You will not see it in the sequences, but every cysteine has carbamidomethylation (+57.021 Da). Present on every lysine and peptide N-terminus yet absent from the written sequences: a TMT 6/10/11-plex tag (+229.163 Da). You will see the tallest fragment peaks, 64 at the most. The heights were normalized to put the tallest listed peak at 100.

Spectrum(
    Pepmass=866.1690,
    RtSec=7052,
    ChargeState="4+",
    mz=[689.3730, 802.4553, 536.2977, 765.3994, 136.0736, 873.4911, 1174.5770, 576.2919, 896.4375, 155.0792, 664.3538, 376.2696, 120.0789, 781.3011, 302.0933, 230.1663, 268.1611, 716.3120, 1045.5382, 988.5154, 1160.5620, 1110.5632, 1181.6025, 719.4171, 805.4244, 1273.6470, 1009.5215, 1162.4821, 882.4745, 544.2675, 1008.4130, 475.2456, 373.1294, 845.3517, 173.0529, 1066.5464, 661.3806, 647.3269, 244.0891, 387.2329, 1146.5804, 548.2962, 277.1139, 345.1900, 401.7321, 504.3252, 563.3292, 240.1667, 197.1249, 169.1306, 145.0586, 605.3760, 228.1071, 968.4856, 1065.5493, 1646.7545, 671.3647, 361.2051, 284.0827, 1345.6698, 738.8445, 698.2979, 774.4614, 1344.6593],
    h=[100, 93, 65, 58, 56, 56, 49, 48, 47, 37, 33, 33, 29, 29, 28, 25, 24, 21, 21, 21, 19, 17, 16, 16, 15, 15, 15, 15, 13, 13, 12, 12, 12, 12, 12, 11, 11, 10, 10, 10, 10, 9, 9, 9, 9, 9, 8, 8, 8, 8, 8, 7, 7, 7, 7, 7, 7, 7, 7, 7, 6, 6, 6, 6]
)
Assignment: MNTLLAN(+0.98)GEVPGLFEGDEYATLMTQCK
Confidence: 99%
Modifications: deamidation on N7
Calculated monoisotopic mass: 3460.6970 Da
Precursor error: -14.5 ppm
Matched intensity: 80%
Backbone bonds with an ion: 19 of 26
Protein match: Cytoplasmic dynein 1 heavy chain 1 (Dync1h1, Q9JHU4)
Measured neutral mass: 3460.647 Da
Stretches of unproven order: P11-E18
What each peak is:
120.0789 immonium F
136.0736 immonium Y
145.0586 N(+0.98)G-CO internal
155.0792 PG internal
169.1306 VP-CO internal
173.0529 N(+0.98)G internal
197.1249 VP internal
230.1663 intact tag
244.0891 AN(+0.98)G internal
268.1611 PGL internal
277.1139 FE internal
284.0827 N(+0.98)GE-H2O internal
302.0933 N(+0.98)GE internal
361.2051 b1
373.1294 AN(+0.98)GE internal
376.2696 y1
475.2456 b2
536.2977 y2
544.2675 PGLFE internal
548.2962 a3
576.2919 b3
647.3269 y3-NH3
661.3806 a4
664.3538 y3
671.3647 b4-H2O
689.3730 b4
765.3994 y4
774.4614 a5
802.4553 b5
873.4911 b6
896.4375 y5
988.5154 b7
1009.5215 y6
1045.5382 b8
1110.5632 y7
1146.5804 a9
1174.5770 b9
1181.6025 y8
1273.6470 b10
1344.6593 y9
1345.6698 y9 13C

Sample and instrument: The sample was obtained from Mus musculus. Conditions of this sample: run type: fraction series; material: striatum; mixed conditions: vehicle + L-dopa and sitagliptin + L-dopa; fraction: fraction 03. The protease here was trypsin. The instrument was Orbitrap Exploris 240, and the fragmentation method was HCD.